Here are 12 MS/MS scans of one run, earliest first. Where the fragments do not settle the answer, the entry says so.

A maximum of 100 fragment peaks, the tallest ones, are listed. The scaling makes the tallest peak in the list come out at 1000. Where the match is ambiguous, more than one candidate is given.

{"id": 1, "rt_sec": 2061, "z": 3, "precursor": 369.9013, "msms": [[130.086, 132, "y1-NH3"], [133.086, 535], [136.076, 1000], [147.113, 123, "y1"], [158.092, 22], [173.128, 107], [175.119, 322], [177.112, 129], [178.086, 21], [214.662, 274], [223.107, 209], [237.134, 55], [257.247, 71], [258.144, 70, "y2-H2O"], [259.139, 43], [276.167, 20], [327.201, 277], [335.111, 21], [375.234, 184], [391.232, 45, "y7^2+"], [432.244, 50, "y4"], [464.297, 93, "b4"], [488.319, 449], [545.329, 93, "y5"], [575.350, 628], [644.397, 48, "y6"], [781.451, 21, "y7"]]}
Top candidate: VKVHVLGVEK (prob. 90%)
PTMs: none | Calculated mass: 1106.6812 Da | Share of listed intensity explained: 13% | Bonds covered: 5 of 9

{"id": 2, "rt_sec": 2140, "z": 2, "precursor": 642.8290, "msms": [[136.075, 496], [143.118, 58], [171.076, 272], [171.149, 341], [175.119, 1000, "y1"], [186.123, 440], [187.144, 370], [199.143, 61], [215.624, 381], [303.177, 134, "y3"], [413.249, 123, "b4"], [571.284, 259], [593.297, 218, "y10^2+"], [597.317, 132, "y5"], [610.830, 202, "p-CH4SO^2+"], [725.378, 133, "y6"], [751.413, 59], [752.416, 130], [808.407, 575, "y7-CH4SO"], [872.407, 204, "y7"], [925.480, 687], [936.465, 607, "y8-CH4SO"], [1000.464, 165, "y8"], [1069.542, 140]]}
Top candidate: VGKQM(+15.99)QFFGAR (prob. 99%)
PTMs: oxidation on M5 | Calculated mass: 1283.6445 Da | Share of listed intensity explained: 49% | Bonds covered: 7 of 10

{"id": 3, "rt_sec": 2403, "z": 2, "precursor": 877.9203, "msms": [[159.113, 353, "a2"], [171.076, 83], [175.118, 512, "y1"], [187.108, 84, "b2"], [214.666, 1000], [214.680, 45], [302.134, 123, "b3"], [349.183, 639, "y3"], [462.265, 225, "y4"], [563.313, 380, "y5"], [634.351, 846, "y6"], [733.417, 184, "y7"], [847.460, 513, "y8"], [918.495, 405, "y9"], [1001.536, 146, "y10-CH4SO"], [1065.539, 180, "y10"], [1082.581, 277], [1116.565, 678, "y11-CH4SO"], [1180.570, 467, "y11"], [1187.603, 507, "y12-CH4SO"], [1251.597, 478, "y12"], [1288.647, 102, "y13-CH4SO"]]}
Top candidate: SVDTTADM(+15.99)ANVATISSR (prob. 99%)
PTMs: oxidation on M8 | Calculated mass: 1753.8152 Da | Share of listed intensity explained: 83% | Bonds covered: 13 of 16

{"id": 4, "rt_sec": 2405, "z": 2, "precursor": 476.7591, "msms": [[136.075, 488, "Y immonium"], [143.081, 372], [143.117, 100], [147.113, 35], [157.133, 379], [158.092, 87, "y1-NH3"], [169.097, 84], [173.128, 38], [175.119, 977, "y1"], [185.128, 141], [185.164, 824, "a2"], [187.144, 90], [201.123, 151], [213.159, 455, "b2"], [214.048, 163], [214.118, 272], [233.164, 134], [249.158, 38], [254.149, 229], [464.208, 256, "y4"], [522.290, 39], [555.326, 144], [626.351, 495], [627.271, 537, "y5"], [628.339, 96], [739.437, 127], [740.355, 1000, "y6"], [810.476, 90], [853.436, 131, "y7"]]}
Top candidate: VLLYSSDR (prob. 95%)
PTMs: none | Calculated mass: 951.5025 Da | Share of listed intensity explained: 60% | Bonds covered: 5 of 7

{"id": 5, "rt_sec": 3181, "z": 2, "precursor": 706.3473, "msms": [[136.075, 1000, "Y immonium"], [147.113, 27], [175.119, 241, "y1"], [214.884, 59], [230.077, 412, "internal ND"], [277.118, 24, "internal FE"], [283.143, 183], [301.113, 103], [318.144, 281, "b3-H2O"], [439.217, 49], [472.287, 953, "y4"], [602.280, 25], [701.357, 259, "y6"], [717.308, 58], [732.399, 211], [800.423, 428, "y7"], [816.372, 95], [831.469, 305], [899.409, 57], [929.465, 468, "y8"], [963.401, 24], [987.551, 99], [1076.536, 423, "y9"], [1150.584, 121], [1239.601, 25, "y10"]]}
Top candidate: ATYFEVNDPTVR (prob. 99%)
PTMs: none | Calculated mass: 1410.6779 Da | Share of listed intensity explained: 76% | Bonds covered: 7 of 11

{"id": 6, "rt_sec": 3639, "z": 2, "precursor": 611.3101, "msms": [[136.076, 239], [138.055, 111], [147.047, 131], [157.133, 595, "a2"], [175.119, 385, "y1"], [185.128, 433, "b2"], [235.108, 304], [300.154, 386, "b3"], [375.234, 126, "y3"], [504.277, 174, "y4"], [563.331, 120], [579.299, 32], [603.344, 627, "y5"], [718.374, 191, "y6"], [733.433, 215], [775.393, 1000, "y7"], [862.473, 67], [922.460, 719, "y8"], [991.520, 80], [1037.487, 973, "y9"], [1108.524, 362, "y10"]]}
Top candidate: LADFGDVESLR (prob. 99%)
PTMs: none | Calculated mass: 1220.6037 Da | Share of listed intensity explained: 82% | Bonds covered: 9 of 10

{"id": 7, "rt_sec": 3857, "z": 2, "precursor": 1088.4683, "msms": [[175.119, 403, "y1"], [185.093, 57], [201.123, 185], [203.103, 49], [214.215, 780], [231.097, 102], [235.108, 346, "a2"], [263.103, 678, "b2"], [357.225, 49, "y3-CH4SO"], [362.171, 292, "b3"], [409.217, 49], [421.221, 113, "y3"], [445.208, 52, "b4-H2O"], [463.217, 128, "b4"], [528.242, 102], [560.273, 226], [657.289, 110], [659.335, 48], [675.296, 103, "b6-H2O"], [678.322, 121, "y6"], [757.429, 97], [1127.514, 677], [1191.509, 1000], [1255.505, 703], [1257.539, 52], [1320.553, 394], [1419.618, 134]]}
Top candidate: DFVTTEFEPMWDAADVM(+15.99)R (prob. 90%)
PTMs: oxidation on M17 | Calculated mass: 2174.9289 Da | Share of listed intensity explained: 32% | Bonds covered: 6 of 17

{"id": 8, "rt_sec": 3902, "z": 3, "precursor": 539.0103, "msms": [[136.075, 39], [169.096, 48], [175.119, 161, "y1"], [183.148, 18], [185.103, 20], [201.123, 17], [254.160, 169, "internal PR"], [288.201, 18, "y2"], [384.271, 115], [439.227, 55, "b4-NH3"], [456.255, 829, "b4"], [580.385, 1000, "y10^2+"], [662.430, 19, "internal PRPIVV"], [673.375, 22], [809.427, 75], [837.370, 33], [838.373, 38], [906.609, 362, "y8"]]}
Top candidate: RLADPRPIVVPILR (prob. 90%)
PTMs: none | Calculated mass: 1614.0093 Da | Share of listed intensity explained: 86% | Bonds covered: 4 of 13

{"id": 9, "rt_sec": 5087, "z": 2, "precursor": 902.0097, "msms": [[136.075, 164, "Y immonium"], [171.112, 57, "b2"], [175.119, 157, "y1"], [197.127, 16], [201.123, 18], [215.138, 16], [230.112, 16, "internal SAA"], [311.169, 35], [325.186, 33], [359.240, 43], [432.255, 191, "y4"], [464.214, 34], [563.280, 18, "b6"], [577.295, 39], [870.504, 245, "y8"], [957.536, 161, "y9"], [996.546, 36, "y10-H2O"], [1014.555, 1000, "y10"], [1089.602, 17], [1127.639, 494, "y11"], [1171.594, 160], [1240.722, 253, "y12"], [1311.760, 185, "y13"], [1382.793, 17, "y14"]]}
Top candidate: VAYSAALLGSPLLDSAVR (prob. 99%)
PTMs: none | Calculated mass: 1801.9938 Da | Share of listed intensity explained: 88% | Bonds covered: 10 of 17

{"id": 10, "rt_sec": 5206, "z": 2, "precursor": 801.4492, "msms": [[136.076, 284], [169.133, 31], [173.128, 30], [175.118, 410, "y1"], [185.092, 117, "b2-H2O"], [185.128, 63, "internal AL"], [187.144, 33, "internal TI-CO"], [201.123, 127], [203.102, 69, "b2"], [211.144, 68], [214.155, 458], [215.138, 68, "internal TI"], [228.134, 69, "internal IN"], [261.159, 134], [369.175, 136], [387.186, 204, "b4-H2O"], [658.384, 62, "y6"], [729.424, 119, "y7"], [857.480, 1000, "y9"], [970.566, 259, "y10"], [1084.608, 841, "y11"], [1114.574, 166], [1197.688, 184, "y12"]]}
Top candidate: TTTTINLGAALAELGR (prob. 99%)
PTMs: none | Calculated mass: 1600.8784 Da | Share of listed intensity explained: 71% | Bonds covered: 8 of 15

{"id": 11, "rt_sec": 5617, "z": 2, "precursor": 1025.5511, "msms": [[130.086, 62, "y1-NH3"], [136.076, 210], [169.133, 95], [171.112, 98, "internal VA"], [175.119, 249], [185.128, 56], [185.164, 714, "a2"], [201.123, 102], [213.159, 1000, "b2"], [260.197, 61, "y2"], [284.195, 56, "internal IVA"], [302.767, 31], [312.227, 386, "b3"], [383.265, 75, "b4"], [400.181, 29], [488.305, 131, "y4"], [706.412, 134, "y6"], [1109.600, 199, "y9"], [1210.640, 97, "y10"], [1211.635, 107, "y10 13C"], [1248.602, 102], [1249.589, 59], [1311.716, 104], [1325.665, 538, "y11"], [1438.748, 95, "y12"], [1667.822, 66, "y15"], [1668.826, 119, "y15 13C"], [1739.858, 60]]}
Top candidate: VIVAGGDLDTFQQAFDILK (prob. 99%)
PTMs: none | Calculated mass: 2049.0783 Da | Share of listed intensity explained: 78% | Bonds covered: 10 of 18

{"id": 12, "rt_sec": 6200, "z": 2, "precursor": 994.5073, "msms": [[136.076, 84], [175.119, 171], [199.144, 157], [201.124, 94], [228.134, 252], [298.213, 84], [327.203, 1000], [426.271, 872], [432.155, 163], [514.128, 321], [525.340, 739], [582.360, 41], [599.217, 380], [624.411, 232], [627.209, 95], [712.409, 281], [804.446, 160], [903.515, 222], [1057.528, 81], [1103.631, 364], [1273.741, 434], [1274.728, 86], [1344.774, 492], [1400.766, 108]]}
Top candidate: unassigned

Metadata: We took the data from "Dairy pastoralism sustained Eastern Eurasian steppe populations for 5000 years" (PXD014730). Ancient dental calculus from individuals at archaeological sites in the Eastern Eurasian steppe was analysed by shotgun proteomics to detect dietary milk proteins. The aim was to date the onset of ruminant and horse dairying across about 5000 years. Sample details: organism: Homo sapiens (ancient); material: dental calculus; extract: demineralized, SP3 protein extraction. Digestion protease: trypsin. Data acquired on Q Exactive.